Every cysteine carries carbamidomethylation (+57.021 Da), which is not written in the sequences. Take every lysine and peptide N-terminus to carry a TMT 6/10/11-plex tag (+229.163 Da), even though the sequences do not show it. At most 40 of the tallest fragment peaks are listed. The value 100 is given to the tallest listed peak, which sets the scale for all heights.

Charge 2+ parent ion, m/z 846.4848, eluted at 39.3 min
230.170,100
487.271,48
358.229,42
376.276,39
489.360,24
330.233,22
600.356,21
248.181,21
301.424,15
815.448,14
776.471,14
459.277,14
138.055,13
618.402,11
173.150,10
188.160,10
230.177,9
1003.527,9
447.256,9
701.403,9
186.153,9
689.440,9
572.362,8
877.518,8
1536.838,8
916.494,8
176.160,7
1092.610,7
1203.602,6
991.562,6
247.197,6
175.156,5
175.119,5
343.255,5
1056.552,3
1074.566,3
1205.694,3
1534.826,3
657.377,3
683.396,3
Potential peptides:
1. QELTNTSAELK: very high
Precursor error: +2.6 ppm | Intensity explained: 76% | Bond coverage: 10 of 10 | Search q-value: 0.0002 | Protein match: Leucine-rich repeat-containing protein 45 (Lrrc45, Q8CIM1) | Protein positions: 395-405 | Precursor neutral mass: 1690.955 Da | Residues the ladder does not order: none
Assignments:
mz,ion
230.170,tag ion
487.271,b2
358.229,b1
376.276,y1
489.360,y2
330.233,a1
600.356,b3
815.448,b5
776.471,y5
459.277,a2
618.402,y3
1003.527,b7
701.403,b4
689.440,y4
572.362,a3
877.518,y6
916.494,b6
1092.610,y8
1203.602,b9
991.562,y7
1056.552,b8-18
1074.566,b8
1205.694,y9
683.396,b4-18

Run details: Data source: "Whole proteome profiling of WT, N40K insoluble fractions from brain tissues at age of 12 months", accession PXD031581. The sample material stems from Mus musculus. The sample: run type: fraction series; material: hippocampus; time: 12 months of age; extract: RIPA-insoluble fraction (8 M urea, 2% SDS); tmt mix: wild type and N40K transgenic; fraction: 36. Digestion: trypsin. Setup: Q Exactive HF, HCD.